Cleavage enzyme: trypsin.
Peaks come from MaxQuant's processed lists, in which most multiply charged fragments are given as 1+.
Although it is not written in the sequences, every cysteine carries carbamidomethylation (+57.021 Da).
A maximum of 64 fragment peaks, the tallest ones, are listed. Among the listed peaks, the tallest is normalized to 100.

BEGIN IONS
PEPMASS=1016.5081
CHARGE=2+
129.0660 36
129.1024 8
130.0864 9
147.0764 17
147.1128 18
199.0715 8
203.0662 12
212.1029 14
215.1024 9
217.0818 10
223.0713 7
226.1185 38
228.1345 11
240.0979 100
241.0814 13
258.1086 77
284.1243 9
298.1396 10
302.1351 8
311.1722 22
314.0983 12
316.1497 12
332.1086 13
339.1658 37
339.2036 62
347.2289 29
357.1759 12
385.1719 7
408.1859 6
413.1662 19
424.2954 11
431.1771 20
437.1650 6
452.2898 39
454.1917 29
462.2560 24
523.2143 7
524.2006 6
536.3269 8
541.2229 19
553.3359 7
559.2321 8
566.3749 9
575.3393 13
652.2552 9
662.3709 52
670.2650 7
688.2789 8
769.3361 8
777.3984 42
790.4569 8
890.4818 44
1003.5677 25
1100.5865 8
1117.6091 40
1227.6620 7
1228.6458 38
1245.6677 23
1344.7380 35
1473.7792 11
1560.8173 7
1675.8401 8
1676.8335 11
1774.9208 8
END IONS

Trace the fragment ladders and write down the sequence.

The uncharged mass of the precursor at m/z 1016.5081 (2+) is 2031.002 Da.

y ions: C-terminus first, starting mass water plus a proton (19.018):
y1 147.1128: +128.0950 = K
y3 347.2289: +200.1161 = a gap that could be L/I + S, or T + V
y4 462.2560: +115.0271 = D
y5 575.3393: +113.0833 = L/I
y6 662.3709: +87.0316 = S
y7 777.3984: +115.0275 = D
y8 890.4818: +113.0834 = L/I
y9 1003.5677: +113.0859 = L/I
y10 1117.6091: +114.0414 = N
y11 1245.6677: +128.0586 = Q
y12 1344.7380: +99.0703 = V
y13 1473.7792: +129.0412 = E
y14 1560.8173: +87.0381 = S
y15 1675.8401: +115.0228 = D
y16 1774.9208: +99.0807 = V
Delta mass, final y ion to intact peptide (MH+): 257.09 = a gap that could be C(+57.02) + P, or E + Q

In the b series, reading runs from the N-terminus and begins at a proton (1.007):
b2 258.1086: +257.1013 = a gap that could be A + W, or C(+57.02) + P, or E + Q
b3 357.1759: +99.0673 = V
b5 559.2321: +202.0562 = a gap that could be D + S
b6 688.2789: +129.0468 = E

So far the sequence reads <257.1013>VDSEVQNLLDSLD<200.1161>K, with masses in place of the unread parts. Each L may be isoleucine.

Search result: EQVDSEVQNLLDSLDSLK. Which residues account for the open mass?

257.1013 = EQ (calculated 257.101)
200.1161 = SL (calculated 200.116)
Peptide mass: 2031.001 Da (calculated).

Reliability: 99%
Ions assigned: 129.1024: y1-H2O, 130.0864: y1-NH3, 147.1128: y1, 199.0715: int SE-H2O, 203.0662: int DS, 215.1024: int VD, 217.0818: int SE, 228.1345: int QV, 240.0979: b2-H2O, 241.0814: b2-NH3, 258.1086: b2, 284.1243: int VDS-H2O, 298.1396: int SEV-H2O, 302.1351: int VDS, 314.0983: int DSE-H2O, 316.1497: int SEV, 332.1086: int DSE, 339.1658: b3-H2O, 347.2289: y3, 357.1759: b3, 431.1771: int VDSE, 454.1917: b4-H2O, 462.2560: y4, 541.2229: b5-H2O, 559.2321: b5, 575.3393: y5, 662.3709: y6, 670.2650: b6-H2O, 688.2789: b6, 769.3361: b7-H2O, 777.3984: y7, 890.4818: y8, 1003.5677: y9, 1100.5865: y10-NH3, 1117.6091: y10, 1227.6620: y11-H2O, 1228.6458: y11-NH3, 1245.6677: y11, 1344.7380: y12, 1473.7792: y13, 1560.8173: y14, 1675.8401: y15, 1676.8335: y15 M+1, 1774.9208: y16